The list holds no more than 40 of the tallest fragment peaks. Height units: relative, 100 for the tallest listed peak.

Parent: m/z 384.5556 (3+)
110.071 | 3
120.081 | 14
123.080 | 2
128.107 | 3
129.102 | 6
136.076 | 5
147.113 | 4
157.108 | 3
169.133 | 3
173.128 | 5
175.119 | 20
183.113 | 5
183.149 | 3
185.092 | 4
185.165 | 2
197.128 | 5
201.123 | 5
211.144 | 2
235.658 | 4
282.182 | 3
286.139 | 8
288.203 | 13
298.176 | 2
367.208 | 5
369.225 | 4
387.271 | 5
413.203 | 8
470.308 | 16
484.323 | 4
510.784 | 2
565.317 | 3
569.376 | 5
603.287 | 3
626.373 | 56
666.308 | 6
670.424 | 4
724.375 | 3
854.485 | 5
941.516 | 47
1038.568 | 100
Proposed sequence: LPSIDTRPPR
Posterior probability: 99%
Elemental formula: C50H86N16O15
Monoisotopic mass: 1150.6459 Da
Error: -0.8 ppm
Matched intensity: 69%
Bonds covered: 6 of 9
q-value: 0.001
Neutral mass: 1150.645 Da
Order not shown by the fragments: I4-D5, T6-R7
Annotated peaks:
1038.568 → y9
626.373 → y5
941.516 → y8
175.119 → y1
413.203 → int PSID
173.128 → int SI-CO
201.123 → int SI
854.485 → y7
183.113 → int SI-H2O
369.225 → y3
185.092 → int PS
183.149 → a2
157.108 → y1-H2O
724.375 → y6-NH3
298.176 → b3
211.144 → b2
510.784 → y9-H2O 2+

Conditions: Species sampled: Nicotiana benthamiana. Sample details: material: leaf nuclear fractions and isolated Cajal bodies; extract: fluorescence-activated sorted nuclei and particles, crosslink reversed; method: label-free, Orbitrap Exploris 480, top20 HCD; pooled peak list. The peptides result from digestion with trypsin. Multiply charged fragments may be listed at their singly charged m/z, since the data were charge-deconvoluted.